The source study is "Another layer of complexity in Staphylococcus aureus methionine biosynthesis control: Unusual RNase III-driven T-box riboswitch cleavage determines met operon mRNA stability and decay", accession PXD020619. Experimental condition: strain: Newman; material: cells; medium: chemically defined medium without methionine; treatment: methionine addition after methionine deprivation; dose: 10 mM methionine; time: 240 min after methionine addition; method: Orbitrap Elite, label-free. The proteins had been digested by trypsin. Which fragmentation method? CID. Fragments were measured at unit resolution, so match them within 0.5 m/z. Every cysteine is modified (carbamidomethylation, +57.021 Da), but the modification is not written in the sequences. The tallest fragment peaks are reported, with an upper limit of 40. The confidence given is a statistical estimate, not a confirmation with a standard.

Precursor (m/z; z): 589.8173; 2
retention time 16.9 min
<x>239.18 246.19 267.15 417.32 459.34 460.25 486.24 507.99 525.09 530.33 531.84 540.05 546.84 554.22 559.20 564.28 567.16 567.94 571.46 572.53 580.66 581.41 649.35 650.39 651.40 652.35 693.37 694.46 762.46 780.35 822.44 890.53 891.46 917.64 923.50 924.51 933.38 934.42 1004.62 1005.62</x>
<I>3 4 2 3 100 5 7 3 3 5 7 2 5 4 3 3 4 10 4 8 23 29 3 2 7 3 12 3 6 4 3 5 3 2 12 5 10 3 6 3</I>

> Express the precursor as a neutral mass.
Computed: 1177.620 Da. Method: (m/z − 1.00728) × 2.

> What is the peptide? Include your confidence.
VRTEYLQNR, probability 99%

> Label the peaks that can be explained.
417.32 y3
530.33 y4
693.37 y5
822.44 y6
923.50 y7
486.24 b4
649.35 b5
762.46 b6
890.53 b7
1004.62 b8
239.18 b2-17
580.66 prec-18^2
694.46 y5 13C
891.46 b7 13C
924.51 y7 13C
1005.62 b8 13C